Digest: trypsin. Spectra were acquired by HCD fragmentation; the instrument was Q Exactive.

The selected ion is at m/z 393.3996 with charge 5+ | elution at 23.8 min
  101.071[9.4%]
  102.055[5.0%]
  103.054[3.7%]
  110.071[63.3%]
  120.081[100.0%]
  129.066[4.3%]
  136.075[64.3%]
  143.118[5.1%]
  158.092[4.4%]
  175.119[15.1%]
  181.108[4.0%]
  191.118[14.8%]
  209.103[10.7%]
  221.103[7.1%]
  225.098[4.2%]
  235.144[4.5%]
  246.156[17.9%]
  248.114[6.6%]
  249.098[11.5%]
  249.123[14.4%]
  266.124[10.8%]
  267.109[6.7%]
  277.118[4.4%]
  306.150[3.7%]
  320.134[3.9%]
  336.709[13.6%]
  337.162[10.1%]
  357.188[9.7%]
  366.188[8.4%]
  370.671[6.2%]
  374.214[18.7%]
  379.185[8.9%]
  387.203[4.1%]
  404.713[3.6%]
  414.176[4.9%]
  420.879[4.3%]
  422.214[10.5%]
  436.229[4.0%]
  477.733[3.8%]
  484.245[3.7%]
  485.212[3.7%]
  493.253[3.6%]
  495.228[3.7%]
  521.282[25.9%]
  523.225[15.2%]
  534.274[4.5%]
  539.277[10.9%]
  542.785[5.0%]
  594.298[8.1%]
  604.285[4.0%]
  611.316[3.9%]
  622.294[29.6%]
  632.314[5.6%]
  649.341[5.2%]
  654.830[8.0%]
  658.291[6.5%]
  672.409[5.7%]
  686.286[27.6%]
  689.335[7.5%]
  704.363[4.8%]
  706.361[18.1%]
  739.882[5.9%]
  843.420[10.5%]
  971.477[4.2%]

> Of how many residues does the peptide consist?
The peptide is 17 residues long.

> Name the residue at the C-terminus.
The residue is arginine (R).

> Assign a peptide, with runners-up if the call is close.
AFEHAVSHLQHGQFQAR [99%]

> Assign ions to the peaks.
immonium Q at 101.071, immonium E at 102.055, immonium H at 110.071, immonium F at 120.081, y1-NH3 at 158.092, y1 at 175.119, internal HA-CO at 181.108, a2 at 191.118, internal HA at 209.103, internal SH at 225.098, y2 at 246.156, internal EH-H2O at 249.098, internal FE-CO at 249.123, internal QH at 266.124, internal EH at 267.109, internal FE at 277.118, y3-NH3 at 357.188, y3 at 374.214, internal FEH at 414.176, y7++ at 422.214, internal LQHG at 436.229, y8-NH3++ at 477.733, b4 at 485.212, y4 at 521.282, y9-NH3++ at 534.274, y14+++ at 539.277, y9++ at 542.785, y10++ at 611.316, y5-NH3 at 632.314, y5 at 649.341, y11++ at 654.830, y6-NH3 at 689.335, y12++ at 704.363, y6 at 706.361, y13++ at 739.882, y7 at 843.420, y8 at 971.477

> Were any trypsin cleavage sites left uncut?
No missed sites.

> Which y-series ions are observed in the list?
y1, y2, y3, y4, y5, y6, y7, y8, y9, y10, y11, y12, y13 and y14.